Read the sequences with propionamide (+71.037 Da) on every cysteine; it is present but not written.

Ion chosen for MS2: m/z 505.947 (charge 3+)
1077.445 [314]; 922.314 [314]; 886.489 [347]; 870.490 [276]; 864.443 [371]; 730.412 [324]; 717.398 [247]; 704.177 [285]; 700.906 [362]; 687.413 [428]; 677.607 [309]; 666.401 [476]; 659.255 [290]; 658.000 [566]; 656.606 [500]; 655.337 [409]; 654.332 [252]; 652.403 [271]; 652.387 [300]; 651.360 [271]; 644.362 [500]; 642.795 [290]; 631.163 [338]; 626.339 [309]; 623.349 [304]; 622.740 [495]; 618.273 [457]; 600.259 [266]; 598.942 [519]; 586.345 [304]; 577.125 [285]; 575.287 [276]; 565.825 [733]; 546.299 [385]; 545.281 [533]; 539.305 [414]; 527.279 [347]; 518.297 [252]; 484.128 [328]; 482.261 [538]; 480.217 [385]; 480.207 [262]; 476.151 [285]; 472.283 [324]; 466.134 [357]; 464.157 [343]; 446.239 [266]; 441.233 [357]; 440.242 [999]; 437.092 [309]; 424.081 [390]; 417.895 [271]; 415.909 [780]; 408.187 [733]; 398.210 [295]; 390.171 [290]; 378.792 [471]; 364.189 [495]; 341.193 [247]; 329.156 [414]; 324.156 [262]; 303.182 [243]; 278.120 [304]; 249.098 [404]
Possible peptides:
- (fo)-LEHLITELVHQR	more likely than not, 75%
Precursor neutral mass: 1514.819 Da
Peak annotations:
y2 303.18
b3-H2O 390.17
b3 408.19
y10^3 415.91
y3 440.24
y4 539.31
y10^2 623.35
y5 652.39
b6-H2O 717.40
b7 864.44

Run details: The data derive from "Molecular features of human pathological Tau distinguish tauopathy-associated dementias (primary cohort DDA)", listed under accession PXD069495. organism=Homo sapiens. Sample details: material: cerebral cortex; clinical group: chronic traumatic encephalopathy; extract: sarkosyl-insoluble fraction. Protease for the digest: trypsin. Data were collected on timsTOF Pro.